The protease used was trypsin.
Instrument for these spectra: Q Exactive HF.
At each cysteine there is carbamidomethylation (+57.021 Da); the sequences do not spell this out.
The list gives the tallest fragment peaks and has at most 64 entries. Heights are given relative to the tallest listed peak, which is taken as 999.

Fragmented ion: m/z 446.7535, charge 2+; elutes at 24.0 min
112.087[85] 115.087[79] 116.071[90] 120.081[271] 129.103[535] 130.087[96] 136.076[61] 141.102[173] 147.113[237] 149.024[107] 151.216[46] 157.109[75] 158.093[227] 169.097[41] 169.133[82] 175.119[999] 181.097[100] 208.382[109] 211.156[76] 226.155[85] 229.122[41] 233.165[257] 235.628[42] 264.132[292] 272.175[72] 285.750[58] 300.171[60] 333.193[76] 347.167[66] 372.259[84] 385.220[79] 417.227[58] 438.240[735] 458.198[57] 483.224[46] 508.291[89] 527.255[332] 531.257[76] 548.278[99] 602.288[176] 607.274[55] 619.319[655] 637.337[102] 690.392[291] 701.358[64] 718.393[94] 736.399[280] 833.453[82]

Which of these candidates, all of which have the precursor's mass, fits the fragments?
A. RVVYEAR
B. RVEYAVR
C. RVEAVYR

RVEYAVR, choice B. b and y ion matches: 4 for A, 8 for B and 6 for C.

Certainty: 99%
What each peak is:
y1	175.12
y4	508.29
y5	637.34
y6	736.40
b3	385.22
b4	548.28
b5	619.32
b6	718.39
y1-H2O	157.11
y1-NH3	158.09
b4-NH3	531.26
b5-NH3	602.29
b6-NH3	701.36
a6	690.39
precursor-NH3++	438.24
imm R-NH3	112.09
imm Y	136.08